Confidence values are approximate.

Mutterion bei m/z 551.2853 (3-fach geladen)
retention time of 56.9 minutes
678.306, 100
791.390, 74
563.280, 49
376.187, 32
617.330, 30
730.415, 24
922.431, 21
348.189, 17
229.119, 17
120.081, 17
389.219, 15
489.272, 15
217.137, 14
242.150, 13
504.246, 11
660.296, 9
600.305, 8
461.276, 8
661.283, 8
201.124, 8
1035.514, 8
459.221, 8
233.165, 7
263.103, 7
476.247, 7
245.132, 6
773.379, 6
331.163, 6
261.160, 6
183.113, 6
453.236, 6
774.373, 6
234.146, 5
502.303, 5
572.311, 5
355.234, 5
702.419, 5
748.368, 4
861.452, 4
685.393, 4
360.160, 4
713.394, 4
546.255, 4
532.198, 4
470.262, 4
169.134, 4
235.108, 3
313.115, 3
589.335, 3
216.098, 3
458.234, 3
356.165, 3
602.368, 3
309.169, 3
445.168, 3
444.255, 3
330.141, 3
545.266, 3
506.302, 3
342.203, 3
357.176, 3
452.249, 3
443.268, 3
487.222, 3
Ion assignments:
ion	m/z
y2	234.15
y3	348.19
y4	476.25
y5	563.28
y6	678.31
y7	791.39
y8	922.43
y9	1035.51
b2	229.12
b3	376.19
b4	489.27
b5	617.33
b6	730.42
b7	861.45
y3-17	331.16
y4-18	458.23
y4-17	459.22
y5-18	545.27
y5-17	546.26
y6-18	660.30
y6-17	661.28
y7-18	773.38
b5-17	600.31
b6-17	713.39
a2	201.12
a4	461.28
a5	589.34
a6	702.42
internal SQ	216.10
internal LM-28	217.14
internal FL-28	233.17
internal DF-28	235.11
internal LQ	242.15
internal LM	245.13
internal FL	261.16
internal DF	263.10
internal SQN	330.14
internal LQL	355.23
internal MID	360.16
internal FLQ	389.22
internal DSQN	445.17
internal FLQL	502.30
internal DFLQ	504.25
imm F	120.08
Leading candidate: LDFLQLMIDSQNSK
Assignment confidence: 99%
Close rivals: none
Mods: none | Theoretical neutral mass: 1650.8287 Da | Bond coverage: 11 of 13 | Protein match: Cytochrome P450 3A5 (CYP3A5, P20815) | Residues: 269-282 | Protein's organism: Homo sapiens | Observed mass: 1650.834 Da

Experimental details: The material is from Homo sapiens. Proteins were subjected to digestion with trypsin. The experiment used HCD for fragmentation.